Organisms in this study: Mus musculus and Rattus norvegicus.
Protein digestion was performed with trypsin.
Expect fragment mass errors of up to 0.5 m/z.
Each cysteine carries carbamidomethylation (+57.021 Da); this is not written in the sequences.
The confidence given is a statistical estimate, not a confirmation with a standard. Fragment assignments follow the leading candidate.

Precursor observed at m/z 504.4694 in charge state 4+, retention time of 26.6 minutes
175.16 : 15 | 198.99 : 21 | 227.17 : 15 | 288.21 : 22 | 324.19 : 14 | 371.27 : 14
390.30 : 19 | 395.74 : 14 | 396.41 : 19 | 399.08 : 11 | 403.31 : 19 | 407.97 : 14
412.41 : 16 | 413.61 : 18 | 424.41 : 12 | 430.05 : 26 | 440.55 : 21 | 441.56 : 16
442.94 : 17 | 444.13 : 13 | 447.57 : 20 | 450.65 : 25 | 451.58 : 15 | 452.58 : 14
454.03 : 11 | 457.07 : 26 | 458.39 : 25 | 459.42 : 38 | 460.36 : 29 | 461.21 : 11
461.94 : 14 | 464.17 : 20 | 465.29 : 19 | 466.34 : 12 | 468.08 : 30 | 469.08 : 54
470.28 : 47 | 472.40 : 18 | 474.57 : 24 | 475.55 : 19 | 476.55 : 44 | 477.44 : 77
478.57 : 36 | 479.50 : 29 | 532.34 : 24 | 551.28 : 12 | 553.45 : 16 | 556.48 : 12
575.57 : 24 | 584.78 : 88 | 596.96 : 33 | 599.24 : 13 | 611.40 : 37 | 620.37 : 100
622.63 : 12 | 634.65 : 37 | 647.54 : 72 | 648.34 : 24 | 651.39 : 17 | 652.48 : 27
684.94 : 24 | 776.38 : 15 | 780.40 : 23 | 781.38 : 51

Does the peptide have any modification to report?
Nope.

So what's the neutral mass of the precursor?
The m/z less the proton mass (1.00728), all multiplied by 4, is 2013.848 Da.

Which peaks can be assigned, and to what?
| m/z | ion |
|---|---|
| 175.16 | y1 |
| 288.21 | y2 |
| 403.31 | y3 |
| 532.34 | y4 |
| 556.48 | b10^2 |
| 584.78 | b11^2 |
| 620.37 | b12^2 |
| 647.54 | y5 |
| 648.34 | y5 iso1 |
| 684.94 | b13^2 |
| 776.38 | y6 |

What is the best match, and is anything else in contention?
  KHTDDLGDNDGAEDEDIR, probability 0.99

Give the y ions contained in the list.
y1, y2, y3, y4, y5 and y6.